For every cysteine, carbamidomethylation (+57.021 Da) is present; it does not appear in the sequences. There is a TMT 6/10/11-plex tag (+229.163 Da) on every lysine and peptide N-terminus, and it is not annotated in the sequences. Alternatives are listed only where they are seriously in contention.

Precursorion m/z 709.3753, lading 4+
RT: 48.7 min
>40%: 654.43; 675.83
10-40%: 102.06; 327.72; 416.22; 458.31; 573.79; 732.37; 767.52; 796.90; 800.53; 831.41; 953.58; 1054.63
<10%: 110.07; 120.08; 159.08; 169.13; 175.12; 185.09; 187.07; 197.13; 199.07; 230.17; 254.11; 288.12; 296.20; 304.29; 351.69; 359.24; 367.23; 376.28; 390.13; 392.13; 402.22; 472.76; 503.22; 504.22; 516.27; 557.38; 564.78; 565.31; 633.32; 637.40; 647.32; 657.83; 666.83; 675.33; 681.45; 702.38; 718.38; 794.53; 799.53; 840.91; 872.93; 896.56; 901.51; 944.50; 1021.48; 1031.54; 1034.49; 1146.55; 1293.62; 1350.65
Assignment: TFSHELSDFGLESTTGEIPVVAIR (99%)
Modified residues: only the fixed ones | Calculated mass: 2833.4701 Da | Matched intensity: 81% | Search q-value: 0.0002 | Protein match: Protein disulfide-isomerase A3 (Pdia3, P11598) | Stretches of unproven order: T1-H4, S13-T14, A22-I23
Matched peaks:
mz,ion
102.06,Imm-E
110.07,Imm-H
120.08,Imm-F
159.08,int(TG)
169.13,int(PV-28)
175.12,y1
187.07,int(GE)
197.13,int(PV)
230.17,whole tag
288.12,int(TGE)
296.20,int(PVV)
327.72,y6(2+)
351.69,b4(2+)
359.24,y3
367.23,int(PVVA)
416.22,b5(2+)
458.31,y4
472.76,b6(2+)
516.27,b7(2+)
557.38,y5
564.78,b8-18(2+)
573.79,b8(2+)
637.40,y6-17
647.32,b9(2+)
654.43,y6
666.83,b10-18(2+)
675.83,b10(2+)
702.38,b4
732.37,b11(2+)
767.52,y7
796.90,b12(2+)
831.41,b5
896.56,y8
944.50,b6
953.58,y9
1031.54,b7
1034.49,b17(2+)
1054.63,y10
1146.55,b8
1293.62,b9
1350.65,b10

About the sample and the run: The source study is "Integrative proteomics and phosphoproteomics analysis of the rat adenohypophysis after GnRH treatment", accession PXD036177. Origin (species): Rattus norvegicus. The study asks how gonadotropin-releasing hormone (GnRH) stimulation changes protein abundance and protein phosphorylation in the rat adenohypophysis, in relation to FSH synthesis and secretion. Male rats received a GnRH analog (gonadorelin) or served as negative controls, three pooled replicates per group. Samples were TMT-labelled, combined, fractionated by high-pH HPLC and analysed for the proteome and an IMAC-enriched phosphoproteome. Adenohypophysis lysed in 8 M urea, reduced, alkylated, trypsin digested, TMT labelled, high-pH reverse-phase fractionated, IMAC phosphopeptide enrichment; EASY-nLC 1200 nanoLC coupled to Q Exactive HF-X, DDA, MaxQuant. Experimental condition: material: adenohypophysis; multiplexed conditions: negative control and GnRH (gonadorelin) treated. Protease used: trypsin. Precursors were fragmented using HCD.